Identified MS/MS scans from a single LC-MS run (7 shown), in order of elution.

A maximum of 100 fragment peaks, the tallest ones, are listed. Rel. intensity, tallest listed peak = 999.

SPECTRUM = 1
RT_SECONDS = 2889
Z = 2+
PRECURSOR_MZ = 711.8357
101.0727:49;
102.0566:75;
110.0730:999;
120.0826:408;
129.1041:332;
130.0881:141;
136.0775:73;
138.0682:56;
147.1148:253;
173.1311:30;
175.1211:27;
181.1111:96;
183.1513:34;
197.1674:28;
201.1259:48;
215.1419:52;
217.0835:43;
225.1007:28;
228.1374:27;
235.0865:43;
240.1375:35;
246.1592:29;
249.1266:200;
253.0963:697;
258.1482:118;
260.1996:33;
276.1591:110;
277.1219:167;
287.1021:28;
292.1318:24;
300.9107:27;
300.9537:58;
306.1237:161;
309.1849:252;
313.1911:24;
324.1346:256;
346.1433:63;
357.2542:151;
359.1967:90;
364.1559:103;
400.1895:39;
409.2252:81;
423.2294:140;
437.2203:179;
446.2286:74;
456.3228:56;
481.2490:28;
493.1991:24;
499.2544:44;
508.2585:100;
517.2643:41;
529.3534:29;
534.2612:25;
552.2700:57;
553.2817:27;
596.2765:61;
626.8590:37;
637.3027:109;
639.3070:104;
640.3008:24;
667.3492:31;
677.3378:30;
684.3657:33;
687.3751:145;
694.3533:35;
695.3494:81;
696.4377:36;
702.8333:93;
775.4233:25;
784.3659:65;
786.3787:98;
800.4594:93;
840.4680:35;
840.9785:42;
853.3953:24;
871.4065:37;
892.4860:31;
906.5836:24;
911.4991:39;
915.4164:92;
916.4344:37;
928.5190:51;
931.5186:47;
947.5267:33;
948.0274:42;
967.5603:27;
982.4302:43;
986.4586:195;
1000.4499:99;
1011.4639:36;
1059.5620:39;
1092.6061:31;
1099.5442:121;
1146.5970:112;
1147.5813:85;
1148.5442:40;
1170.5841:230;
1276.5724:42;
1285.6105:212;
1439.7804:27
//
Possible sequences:
1. HDALAEFSEFEK, 90%
Identified fragments: imm H at 110.0730, b2 at 253.0963, imm F at 120.0826, y1-18 at 129.1041, b3 at 324.1346, y1 at 147.1148, y10 at 1170.5841, y11 at 1285.6105, y8 at 986.4586, b4 at 437.2203, b3-18 at 306.1237, y1-17 at 130.0881, y3 at 423.2294, y9 at 1099.5442, y2-18 at 258.1482, y2 at 276.1591, b6 at 637.3027, y5 at 639.3070, b5 at 508.2585, b9 at 1000.4499, y6 at 786.3787, p-18^2+ at 702.8333, y7 at 915.4164, a4 at 409.2252, imm E at 102.0566, b7 at 784.3659, y4 at 552.2700, internal SE at 217.0835, b2-18 at 235.0865, b11 at 1276.5724, b8 at 871.4065, a2 at 225.1007, y4-18 at 534.2612, b8-18 at 853.3953, internal EFSE at 493.1991
Likely co-fragmented peptide: FESMQIGLASPDK/2 at m/z 711.86, with b2 at 277.1219, y3 at 359.1967, b3 at 364.1559, y4 at 446.2286, y7 at 687.3751, y8 at 800.4594, y9 at 928.5190, y10 at 1059.5620, y11 at 1146.5970

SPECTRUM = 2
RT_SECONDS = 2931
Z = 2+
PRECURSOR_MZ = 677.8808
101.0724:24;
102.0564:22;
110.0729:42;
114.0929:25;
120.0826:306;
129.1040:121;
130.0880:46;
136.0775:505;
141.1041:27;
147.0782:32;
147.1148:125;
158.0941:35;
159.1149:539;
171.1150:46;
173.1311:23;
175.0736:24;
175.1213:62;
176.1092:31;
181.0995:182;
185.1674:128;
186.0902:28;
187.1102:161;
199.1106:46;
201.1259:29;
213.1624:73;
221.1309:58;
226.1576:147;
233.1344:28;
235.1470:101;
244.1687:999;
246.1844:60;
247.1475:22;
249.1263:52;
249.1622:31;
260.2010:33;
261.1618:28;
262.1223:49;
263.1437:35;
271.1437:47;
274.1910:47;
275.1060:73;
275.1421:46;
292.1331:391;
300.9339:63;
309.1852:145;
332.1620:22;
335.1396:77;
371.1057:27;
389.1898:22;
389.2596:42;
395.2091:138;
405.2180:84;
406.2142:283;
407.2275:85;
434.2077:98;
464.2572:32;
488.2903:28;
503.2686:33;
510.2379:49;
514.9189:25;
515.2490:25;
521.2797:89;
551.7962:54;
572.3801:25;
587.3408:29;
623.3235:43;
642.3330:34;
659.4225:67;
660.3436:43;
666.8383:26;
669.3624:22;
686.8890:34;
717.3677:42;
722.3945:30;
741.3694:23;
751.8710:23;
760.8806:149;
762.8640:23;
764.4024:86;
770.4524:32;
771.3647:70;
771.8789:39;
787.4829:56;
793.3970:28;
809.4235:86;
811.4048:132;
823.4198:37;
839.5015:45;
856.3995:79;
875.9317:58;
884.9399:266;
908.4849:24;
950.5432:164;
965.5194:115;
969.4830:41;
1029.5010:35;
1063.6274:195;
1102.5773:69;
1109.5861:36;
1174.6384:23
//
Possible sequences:
1. YQLYQSAQLLK, 99%
Identified fragments: imm Y at 136.0775, b2 at 292.1331, y9 at 1063.6274, y8 at 950.5432, y1 at 147.1148, y1-18 at 129.1040, b3 at 405.2180, b2-17 at 275.1060, y6 at 659.4225, y7 at 787.4829, y1-17 at 130.0880, y2 at 260.2010, y7-17 at 770.4524, y10-18^2+ at 587.3408, y5 at 572.3801, imm Q at 101.0724, p-17^2+ at 669.3624

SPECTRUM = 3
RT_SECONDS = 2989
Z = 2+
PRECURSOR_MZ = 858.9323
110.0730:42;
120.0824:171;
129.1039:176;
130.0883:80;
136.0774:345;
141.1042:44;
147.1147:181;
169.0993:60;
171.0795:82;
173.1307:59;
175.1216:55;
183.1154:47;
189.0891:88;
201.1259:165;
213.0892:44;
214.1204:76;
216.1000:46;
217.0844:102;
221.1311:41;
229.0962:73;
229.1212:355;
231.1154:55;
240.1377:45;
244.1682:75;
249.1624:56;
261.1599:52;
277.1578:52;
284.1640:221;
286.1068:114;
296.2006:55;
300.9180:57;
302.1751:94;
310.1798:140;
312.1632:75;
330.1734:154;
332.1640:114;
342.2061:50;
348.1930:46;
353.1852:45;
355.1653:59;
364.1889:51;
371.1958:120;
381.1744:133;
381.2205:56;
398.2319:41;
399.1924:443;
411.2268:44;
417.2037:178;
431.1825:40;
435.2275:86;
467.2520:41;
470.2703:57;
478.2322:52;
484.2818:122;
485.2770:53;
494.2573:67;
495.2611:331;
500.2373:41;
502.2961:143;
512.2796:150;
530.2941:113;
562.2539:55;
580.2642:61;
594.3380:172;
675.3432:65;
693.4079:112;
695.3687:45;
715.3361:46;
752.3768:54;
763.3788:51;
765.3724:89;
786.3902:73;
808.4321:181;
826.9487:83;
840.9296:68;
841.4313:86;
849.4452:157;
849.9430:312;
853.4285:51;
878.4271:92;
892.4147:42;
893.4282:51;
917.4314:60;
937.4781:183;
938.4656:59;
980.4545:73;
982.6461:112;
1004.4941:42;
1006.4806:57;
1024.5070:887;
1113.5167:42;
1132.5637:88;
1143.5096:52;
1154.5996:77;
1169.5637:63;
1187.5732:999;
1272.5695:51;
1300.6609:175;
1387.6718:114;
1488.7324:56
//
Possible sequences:
1. LDTSLYSEDVVNAYK, 99%
Identified fragments: y10 at 1187.5732, y9 at 1024.5070, b4-18 at 399.1924, b2 at 229.1212, imm Y at 136.0774, y4 at 495.2611, y8 at 937.4781, y1 at 147.1147, y7 at 808.4321, b4 at 417.2037, y1-18 at 129.1039, y11 at 1300.6609, y5 at 594.3380, a2 at 201.1259, b3 at 330.1734, b5-18 at 512.2796, a5 at 502.2961, y2 at 310.1798, b5 at 530.2941, y6 at 693.4079, internal DT at 217.0844, a3 at 302.1751, internal TS at 189.0891, internal TS-18 at 171.0795, y1-17 at 130.0883, internal VN at 214.1204, b3-18 at 312.1632, b6-18 at 675.3432, y10-18 at 1169.5637, y13 at 1488.7324, internal LY-28 at 249.1624, y3 at 381.2205, internal LY at 277.1578, y4-17 at 478.2322, y3-17 at 364.1889, internal SEDV at 431.1825

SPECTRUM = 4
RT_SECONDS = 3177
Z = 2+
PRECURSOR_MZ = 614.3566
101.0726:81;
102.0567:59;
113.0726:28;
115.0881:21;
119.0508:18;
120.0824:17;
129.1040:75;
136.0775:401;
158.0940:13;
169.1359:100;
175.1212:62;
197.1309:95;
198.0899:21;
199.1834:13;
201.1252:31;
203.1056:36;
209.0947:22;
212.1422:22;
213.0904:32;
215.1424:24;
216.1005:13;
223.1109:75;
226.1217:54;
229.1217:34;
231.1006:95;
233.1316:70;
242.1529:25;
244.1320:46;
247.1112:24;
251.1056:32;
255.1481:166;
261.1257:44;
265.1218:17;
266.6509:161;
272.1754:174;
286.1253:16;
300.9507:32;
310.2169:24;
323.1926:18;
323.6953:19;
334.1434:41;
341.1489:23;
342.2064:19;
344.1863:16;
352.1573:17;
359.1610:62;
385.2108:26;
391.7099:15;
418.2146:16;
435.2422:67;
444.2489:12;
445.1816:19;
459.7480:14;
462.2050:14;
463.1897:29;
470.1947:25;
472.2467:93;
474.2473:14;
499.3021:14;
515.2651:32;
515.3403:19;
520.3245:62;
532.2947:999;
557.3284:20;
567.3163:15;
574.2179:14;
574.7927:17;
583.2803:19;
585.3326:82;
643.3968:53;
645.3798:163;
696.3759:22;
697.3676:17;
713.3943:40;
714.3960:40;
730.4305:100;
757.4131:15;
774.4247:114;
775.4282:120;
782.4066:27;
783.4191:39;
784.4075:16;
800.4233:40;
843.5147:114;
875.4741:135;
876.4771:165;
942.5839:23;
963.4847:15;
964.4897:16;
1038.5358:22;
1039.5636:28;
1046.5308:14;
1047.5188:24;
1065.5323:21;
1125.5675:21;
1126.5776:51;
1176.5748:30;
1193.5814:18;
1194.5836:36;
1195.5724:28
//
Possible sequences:
1. GMPVLSGAGIIGR, 90%
Identified fragments: y9 at 843.5147, y8 at 730.4305, y11^2+ at 520.3245, y1 at 175.1212, y7 at 643.3968, y10 at 942.5839, y5 at 515.3403, b3 at 286.1253, y1-17 at 158.0940
Likely co-fragmented peptide: DKDLLQSYTELPYPR/3 at m/z 613.32, with b2 at 244.1320, y2 at 272.1754, b3 at 359.1610, y3 at 435.2422, b4 at 472.2467, y4 at 532.2947, b5 at 585.3326, y5 at 645.3798, b6 at 713.3943, y6 at 774.4247, b7 at 800.4233, y7 at 875.4741, b8 at 963.4847, y8 at 1038.5358, y9 at 1125.5675, b10 at 1193.5814

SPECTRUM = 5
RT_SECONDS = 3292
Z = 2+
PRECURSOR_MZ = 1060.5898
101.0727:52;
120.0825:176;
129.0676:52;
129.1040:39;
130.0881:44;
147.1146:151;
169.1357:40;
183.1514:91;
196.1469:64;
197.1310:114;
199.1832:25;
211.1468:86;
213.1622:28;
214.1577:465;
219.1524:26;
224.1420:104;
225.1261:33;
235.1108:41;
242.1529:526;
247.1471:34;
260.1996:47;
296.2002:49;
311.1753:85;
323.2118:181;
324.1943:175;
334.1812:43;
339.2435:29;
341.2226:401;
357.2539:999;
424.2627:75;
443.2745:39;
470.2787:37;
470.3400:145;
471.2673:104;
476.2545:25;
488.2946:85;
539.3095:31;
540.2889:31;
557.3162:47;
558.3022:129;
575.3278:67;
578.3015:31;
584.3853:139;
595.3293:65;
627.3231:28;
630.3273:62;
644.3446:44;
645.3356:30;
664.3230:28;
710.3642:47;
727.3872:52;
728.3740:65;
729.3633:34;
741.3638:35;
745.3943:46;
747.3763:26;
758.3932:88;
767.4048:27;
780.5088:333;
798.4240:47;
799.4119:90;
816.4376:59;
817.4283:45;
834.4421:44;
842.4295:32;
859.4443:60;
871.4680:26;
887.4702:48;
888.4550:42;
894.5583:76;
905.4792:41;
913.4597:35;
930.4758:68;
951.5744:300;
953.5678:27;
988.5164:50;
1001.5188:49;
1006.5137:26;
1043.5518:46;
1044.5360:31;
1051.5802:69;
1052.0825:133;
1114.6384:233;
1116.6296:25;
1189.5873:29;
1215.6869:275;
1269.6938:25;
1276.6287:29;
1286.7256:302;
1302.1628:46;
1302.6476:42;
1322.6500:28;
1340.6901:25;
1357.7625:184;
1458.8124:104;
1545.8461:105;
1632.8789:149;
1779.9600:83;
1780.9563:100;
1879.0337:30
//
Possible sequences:
1. QIVFSSTAATYGNPVNIPIK, 99%
Identified fragments: y3 at 357.2539, b2 at 242.1529, a2 at 214.1577, b3 at 341.2226, y7 at 780.5088, y12 at 1286.7256, y9 at 951.5744, y11 at 1215.6869, y10 at 1114.6384, y13 at 1357.7625, b3-18 at 323.2118, imm F at 120.0825, b3-17 at 324.1943, y1 at 147.1146, y16 at 1632.8789, y4 at 470.3400, y5 at 584.3853, p-18^2+ 13C at 1052.0825, b5-17 at 558.3022, internal PV at 197.1310, y15 at 1545.8461, b4-17 at 471.2673, y14 at 1458.8124, b2-18 at 224.1420, y17 13C at 1780.9563, internal IP-28 at 183.1514, internal IP at 211.1468, internal NPV at 311.1753, b4 at 488.2946, y17 at 1779.9600, y8 at 894.5583, internal PVNI at 424.2627, p-18^2+ at 1051.5802, b5 at 575.3278, b8-18 at 816.4376, a1 at 101.0727, b10-18 at 988.5164, b9-18 at 887.4702, b5-18 at 557.3162, y2 at 260.1996, b7-18 at 745.3943, b8 at 834.4421, b6-18 at 644.3446, y1-17 at 130.0881, internal VFS at 334.1812, b9-17 at 888.4550, internal FS at 235.1108, b9 at 905.4792, internal PV-28 at 169.1357, y1-18 at 129.1040, b4-18 at 470.2787, internal VF at 247.1471, b2-17 at 225.1261, y18 at 1879.0337, b6-17 at 645.3356, y3-18 at 339.2435, b13-18 at 1322.6500, internal IV at 213.1622, internal VF-28 at 219.1524, y12-17 at 1269.6938

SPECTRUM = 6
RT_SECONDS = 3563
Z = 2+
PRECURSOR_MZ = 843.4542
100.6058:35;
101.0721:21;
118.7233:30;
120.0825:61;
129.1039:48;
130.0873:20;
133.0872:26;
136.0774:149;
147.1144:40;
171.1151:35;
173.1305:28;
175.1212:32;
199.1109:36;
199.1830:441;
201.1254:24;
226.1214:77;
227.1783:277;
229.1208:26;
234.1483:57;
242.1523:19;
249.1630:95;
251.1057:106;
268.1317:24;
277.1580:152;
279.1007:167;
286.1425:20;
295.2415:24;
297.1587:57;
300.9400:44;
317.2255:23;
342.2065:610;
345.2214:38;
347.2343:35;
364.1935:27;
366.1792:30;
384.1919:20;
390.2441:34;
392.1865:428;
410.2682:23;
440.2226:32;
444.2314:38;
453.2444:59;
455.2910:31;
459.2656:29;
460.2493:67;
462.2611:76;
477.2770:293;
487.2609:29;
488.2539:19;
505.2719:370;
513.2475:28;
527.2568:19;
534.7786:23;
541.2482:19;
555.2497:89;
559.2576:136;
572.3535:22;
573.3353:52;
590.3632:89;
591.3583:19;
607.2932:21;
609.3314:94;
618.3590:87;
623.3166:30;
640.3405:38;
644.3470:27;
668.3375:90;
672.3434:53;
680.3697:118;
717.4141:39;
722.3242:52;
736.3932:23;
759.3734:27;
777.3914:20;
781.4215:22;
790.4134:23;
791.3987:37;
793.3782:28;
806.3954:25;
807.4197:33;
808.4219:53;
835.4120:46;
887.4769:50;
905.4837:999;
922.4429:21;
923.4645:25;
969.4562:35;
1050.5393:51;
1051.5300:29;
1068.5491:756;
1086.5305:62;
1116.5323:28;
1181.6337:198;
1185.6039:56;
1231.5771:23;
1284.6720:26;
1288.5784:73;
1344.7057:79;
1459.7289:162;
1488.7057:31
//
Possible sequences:
1. LLDYIYPQAFDLSK, 99%
Organism: Leuconostoc gasicomitatum
Identified fragments: y8 at 905.4837, y9 at 1068.5491, b3 at 342.2065, a2 at 199.1830, internal LDY at 392.1865, b4 at 505.2719, a4 at 477.2770, b2 at 227.1783, y10 at 1181.6337, internal DY at 279.1007, y12 at 1459.7289, internal YI at 277.1580, imm Y at 136.0774, internal PQAFD at 559.2576, y6 at 680.3697, internal DY-28 at 251.1057, internal YI-28 at 249.1630, y5 at 609.3314, a5 at 590.3632, internal DYIY at 555.2497, b5 at 618.3590, y11 at 1344.7057, internal PQ at 226.1214, y4 at 462.2611, imm F at 120.0825, y8^2+ at 453.2444, internal PQA at 297.1587, y2 at 234.1483, y7 at 808.4219, internal PQAFDL at 672.3434, y9-18 at 1050.5393, y8-18 at 887.4769, y1-18 at 129.1039, y1 at 147.1144, internal PQAF at 444.2314, y7-17 at 791.3987, y3 at 347.2343, internal YIY at 440.2226, y9-17 at 1051.5300, b4-18 at 487.2609, internal LS-28 at 173.1305, internal LD at 229.1208, internal LS at 201.1254, y9^2+ at 534.7786, y7-18 at 790.4134, b6 at 781.4215, imm Q at 101.0721, y1-17 at 130.0873

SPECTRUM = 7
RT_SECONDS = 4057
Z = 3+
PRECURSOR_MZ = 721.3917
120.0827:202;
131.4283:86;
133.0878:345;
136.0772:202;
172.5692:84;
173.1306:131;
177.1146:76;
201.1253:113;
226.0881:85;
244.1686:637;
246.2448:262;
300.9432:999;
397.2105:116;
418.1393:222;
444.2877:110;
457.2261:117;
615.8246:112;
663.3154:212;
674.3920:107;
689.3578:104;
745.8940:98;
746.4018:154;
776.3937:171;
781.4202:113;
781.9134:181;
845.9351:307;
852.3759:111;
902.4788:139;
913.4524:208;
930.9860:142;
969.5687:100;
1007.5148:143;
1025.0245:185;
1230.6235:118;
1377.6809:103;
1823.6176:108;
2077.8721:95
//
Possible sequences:
1. ISTGIEALFGFLHLSGQSER, 99%
Organism: Leuconostoc gasicomitatum
Identified fragments: y15^2+ at 845.9351, y6 at 663.3154, y8 at 913.4524, imm F at 120.0827, y19^2+ at 1025.0245, y7 at 776.3937, y13^2+ 13C at 746.4018, y17^2+ at 930.9860, y16^2+ at 902.4788, a2 at 173.1306, y11 at 1230.6235, y8^2+ at 457.2261, b2 at 201.1253, y14^2+ at 781.4202, y11^2+ at 615.8246, y12^2+ at 689.3578, y12 at 1377.6809, y13^2+ at 745.8940

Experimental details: Sample conditions: material: bacterial cells; medium: meat simulation medium; time: exponential growth phase. Digestion was done with trypsin. Acquisition details: instrument Q Exactive HF-X, fragmentation HCD.